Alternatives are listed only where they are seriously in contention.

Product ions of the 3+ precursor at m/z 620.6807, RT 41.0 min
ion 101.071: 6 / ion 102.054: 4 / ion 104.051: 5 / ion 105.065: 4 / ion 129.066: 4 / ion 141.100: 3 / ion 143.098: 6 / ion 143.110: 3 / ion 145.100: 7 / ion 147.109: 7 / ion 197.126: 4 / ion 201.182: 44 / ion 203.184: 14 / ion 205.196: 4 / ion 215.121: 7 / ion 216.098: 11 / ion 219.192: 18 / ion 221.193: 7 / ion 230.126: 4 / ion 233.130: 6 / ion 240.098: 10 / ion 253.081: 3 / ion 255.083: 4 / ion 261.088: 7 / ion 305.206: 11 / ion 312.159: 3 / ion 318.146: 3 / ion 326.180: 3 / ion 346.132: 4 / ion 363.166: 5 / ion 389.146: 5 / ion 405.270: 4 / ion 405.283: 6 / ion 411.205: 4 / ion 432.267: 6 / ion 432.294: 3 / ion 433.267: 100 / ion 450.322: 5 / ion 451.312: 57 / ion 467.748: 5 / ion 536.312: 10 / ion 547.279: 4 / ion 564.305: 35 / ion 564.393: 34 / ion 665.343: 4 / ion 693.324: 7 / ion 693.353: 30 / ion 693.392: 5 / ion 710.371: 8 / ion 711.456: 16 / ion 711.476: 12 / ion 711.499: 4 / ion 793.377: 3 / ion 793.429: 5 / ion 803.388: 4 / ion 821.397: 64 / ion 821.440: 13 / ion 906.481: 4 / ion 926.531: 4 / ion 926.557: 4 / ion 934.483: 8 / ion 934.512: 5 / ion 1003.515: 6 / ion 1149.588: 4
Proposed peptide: [+304.2054]-QMEQISQFLK[+304.2054] (prob. 0.99)
Modifications: an iTRAQ 8-plex tag on the N-terminus and an iTRAQ 8-plex tag on K10
Matched intensity: 57%
Backbone bonds with an ion: 8 of 9
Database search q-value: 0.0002
Source protein: Transgelin-3 (Tagln3, P37805)
Organism: Rattus norvegicus
Stretches of unproven order: S6-Q7
Ions assigned: 433.267 (b1) | 821.397 (b4) | 451.312 (y1) | 564.305 (b2) | 564.393 (y2) | 693.353 (b3) | 711.476 (y3) | 536.312 (a2) | 934.483 (b5) | 261.088 (internal ME) | 1003.515 (b6-H2O) | 101.071 (immonium Q) | 389.146 (internal MEQ) | 104.051 (immonium M) | 803.388 (b4-H2O) | 547.279 (b2-NH3) | 665.343 (a3) | 405.270 (a1) | 926.557 (y5) | 102.054 (immonium E) | 1149.588 (b7)

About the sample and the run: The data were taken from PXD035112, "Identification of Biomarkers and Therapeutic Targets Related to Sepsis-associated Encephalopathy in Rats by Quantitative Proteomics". The sample material stems from Rattus norvegicus. Sample details: strain: Sprague-Dawley; material: whole brain tissue; time: 24 h after surgery; mixed groups: cecal ligation and puncture sepsis and sham surgery. The proteins underwent trypsin digestion. What were the spectra measured on? TripleTOF 5600.